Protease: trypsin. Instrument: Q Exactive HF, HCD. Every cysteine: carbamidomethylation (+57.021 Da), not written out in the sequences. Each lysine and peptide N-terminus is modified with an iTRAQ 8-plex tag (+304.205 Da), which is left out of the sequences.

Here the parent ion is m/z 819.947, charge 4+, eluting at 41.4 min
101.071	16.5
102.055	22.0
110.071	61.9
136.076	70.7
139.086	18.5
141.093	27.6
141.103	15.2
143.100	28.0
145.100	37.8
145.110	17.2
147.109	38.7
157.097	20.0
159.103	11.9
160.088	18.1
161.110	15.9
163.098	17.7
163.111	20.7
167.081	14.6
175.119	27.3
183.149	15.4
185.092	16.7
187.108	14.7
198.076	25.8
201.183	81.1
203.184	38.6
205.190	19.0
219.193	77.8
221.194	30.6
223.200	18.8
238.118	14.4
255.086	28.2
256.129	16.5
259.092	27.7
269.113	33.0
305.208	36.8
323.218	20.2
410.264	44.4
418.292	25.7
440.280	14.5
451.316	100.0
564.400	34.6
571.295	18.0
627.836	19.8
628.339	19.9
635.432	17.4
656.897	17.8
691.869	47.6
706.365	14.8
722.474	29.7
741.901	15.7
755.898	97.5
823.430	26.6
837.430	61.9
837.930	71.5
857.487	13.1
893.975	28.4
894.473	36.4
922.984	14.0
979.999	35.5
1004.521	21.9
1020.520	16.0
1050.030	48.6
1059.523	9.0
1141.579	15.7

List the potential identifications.
SNAEIANHLQQYLGDASVELPSALK
Confidence: 99%
Alternatives: -

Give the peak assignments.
{"immonium Q": 101.07, "immonium E": 102.06, "immonium H": 110.07, "immonium Y": 136.08, "PSA-H2O internal": 238.12, "PSA internal": 256.13, "y5^2": 410.26, "y1": 451.32, "y2": 564.40, "b8^2": 571.30, "b9^2": 627.84, "b9^2 M+1": 628.34, "y3": 635.43, "b10^2": 691.87, "b4": 706.37, "y4": 722.47, "b11^2": 755.90, "b12^2": 837.43, "b12^2 M+1": 837.93, "b13^2": 893.98, "b13^2 M+1": 894.47, "b15^2": 980.00, "b7": 1004.52, "b17-H2O^2": 1050.03, "b8": 1141.58}

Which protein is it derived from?
L-glutamate gamma-semialdehyde dehydrogenase (putA, B0JY14), residues 72 to 96.